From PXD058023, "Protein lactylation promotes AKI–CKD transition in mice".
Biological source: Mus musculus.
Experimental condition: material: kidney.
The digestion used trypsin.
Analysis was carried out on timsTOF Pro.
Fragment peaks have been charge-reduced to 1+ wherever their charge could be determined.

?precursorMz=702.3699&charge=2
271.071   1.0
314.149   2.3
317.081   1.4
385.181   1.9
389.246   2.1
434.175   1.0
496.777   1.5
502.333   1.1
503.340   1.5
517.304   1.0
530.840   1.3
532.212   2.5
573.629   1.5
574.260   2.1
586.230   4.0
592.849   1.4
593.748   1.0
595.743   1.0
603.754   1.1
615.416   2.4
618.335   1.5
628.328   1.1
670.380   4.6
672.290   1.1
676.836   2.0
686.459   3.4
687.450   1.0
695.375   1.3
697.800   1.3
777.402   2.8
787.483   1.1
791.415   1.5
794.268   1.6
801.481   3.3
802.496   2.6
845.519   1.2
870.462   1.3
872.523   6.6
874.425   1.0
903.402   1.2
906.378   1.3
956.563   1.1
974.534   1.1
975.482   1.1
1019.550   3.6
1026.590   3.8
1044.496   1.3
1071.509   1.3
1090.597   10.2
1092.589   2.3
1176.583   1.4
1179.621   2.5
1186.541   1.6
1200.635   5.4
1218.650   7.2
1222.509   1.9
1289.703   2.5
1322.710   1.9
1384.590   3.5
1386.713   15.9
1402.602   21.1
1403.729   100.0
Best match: NAQAM[Oxidation]ADALLK[hydroxyisobutyryl]R
How sure: very likely
Mods: oxidation on M5 and hydroxyisobutyrylation on K11 | Formula: C58H102N18O20S | Error: +1.0 ppm | Share of listed intensity explained: 61% | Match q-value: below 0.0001 | Protein: Serine hydroxymethyltransferase, mitochondrial (Shmt2, Q9CZN7) | Protein's organism: Mus musculus | Stretches of unproven order: K11-R12
Identified fragments:
389.246,y2
502.333,y3
615.416,y4
686.459,y5
801.481,y6
872.523,y7
1019.550,y8
1090.597,y9
1218.650,y10
1289.703,y11
314.149,b3
385.181,b4
532.212,b5
1026.590,y9-64
1200.635,y10-18
586.230,b6-17
1403.729,precursor